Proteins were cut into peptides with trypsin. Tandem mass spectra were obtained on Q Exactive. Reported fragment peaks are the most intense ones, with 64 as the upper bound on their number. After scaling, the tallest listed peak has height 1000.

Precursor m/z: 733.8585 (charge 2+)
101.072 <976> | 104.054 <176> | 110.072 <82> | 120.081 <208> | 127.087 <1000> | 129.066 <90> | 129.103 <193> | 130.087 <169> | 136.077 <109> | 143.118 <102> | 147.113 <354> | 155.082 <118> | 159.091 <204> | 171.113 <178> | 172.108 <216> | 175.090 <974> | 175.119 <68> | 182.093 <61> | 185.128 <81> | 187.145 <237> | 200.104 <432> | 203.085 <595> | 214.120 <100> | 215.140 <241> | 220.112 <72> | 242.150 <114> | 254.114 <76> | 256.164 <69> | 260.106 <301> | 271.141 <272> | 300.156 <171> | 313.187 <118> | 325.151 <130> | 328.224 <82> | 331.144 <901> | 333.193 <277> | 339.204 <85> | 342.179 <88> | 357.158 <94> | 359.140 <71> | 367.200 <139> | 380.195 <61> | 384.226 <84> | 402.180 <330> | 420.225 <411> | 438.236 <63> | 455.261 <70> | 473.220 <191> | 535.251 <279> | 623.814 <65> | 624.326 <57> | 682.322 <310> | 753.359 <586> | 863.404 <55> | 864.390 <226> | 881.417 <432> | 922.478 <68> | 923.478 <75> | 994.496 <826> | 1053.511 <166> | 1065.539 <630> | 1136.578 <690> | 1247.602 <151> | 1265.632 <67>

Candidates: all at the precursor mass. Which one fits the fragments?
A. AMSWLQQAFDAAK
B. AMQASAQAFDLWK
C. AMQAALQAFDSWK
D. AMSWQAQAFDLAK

Answer: C
b and y ions matched in the spectrum: 2 for A, 7 for B, 14 for C and 2 for D.

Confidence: very high
Fragment matches:
101.072: imm Q
104.054: imm M
120.081: imm F
129.103: y1-H2O
130.087: y1-NH3
147.113: y1
159.091: imm W
172.108: internal QA-CO
175.090: a2
185.128: internal AL
200.104: internal QA
203.085: b2
242.150: internal LQ
256.164: internal AAL
260.106: internal MQ
271.141: internal QAA
313.187: internal ALQ
331.144: b3
333.193: y2
384.226: internal QAAL
402.180: b4
420.225: y3
473.220: b5
535.251: y4
623.814: y11-H2O++
682.322: y5
753.359: y6
863.404: y7-H2O
864.390: y7-NH3
881.417: y7
994.496: y8
1065.539: y9
1136.578: y10
1247.602: y11-NH3